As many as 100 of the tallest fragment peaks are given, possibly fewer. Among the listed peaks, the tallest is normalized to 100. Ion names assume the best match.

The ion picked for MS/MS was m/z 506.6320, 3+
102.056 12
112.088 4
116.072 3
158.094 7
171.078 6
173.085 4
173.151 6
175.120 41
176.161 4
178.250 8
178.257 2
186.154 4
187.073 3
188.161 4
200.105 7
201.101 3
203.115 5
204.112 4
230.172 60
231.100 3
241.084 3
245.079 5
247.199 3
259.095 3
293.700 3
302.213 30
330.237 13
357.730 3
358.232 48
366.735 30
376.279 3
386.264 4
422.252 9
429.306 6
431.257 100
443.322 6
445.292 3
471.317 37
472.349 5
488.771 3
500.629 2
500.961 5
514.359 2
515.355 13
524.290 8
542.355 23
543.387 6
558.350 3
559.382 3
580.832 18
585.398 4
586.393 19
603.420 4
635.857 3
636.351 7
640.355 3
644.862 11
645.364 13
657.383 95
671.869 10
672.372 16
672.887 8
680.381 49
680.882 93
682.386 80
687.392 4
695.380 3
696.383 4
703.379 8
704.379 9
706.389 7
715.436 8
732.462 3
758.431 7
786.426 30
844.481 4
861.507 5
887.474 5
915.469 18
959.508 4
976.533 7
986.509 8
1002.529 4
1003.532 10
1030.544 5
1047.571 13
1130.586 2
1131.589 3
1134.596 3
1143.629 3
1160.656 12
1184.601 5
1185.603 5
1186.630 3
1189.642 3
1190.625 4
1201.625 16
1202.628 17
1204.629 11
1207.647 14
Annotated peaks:
| m/z | ion |
|---|---|
| 102.056 | imm. E |
| 112.088 | imm. R-NH3 |
| 158.094 | y1-NH3+ |
| 175.120 | y1+ |
| 187.073 | int AD |
| 230.172 | whole tag |
| 231.100 | int EE-CO |
| 241.084 | int EE-H2O |
| 245.079 | int DE |
| 259.095 | int EE |
| 293.700 | y3-NH3++ |
| 302.213 | y3++ |
| 330.237 | a1+ |
| 357.730 | y4-H2O++ |
| 358.232 | b1+ |
| 366.735 | y4++ |
| 422.252 | y5-H2O++ |
| 429.306 | int AK[TMT6plex] |
| 431.257 | y5++ |
| 443.322 | a2+ |
| 471.317 | b2+ |
| 488.771 | y6++ |
| 500.629 | precursor-H2O+++ |
| 500.961 | precursor-NH3+++ |
| 514.359 | a3+ |
| 515.355 | y2-NH3+ |
| 524.290 | y7++ |
| 542.355 | b3+ |
| 558.350 | int EAK[TMT6plex] |
| 580.832 | y8++ |
| 586.393 | y3-NH3+ |
| 603.420 | y3+ |
| 640.355 | b4-NH3+ |
| 657.383 | b4+ |
| 687.392 | int EEAK[TMT6plex] |
| 715.436 | y4-NH3+ |
| 732.462 | y4+ |
| 758.431 | a5+ |
| 786.426 | b5+ |
| 844.481 | y5-NH3+ |
| 861.507 | y5+ |
| 887.474 | a6+ |
| 915.469 | b6+ |
| 959.508 | y6-NH3+ |
| 976.533 | y6+ |
| 986.509 | b7+ |
| 1030.544 | y7-NH3+ |
| 1047.571 | y7+ |
| 1143.629 | y8-NH3+ |
| 1160.656 | y8+ |
First choice: [TMT6plex]-QLADEEAK[TMT6plex]R
Estimated probability: 0.99
Molecular formula: C59[13C]8H114N16[15N]2O21
Backbone bonds with an ion: 8 of 8
Species: Desulfitobacterium hafniense
Neutral mass: 1516.874 Da

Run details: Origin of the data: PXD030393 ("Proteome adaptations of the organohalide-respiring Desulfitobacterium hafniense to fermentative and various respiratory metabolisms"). Derived from Desulfitobacterium hafniense DCB-2. Sample details: strain: DCB-2; material: cells; extract: OFF-Gel peptide fraction; fraction: 02. The digesting enzyme was trypsin. The mass spectrometer used was Orbitrap Fusion Lumos, with HCD as the fragmentation method.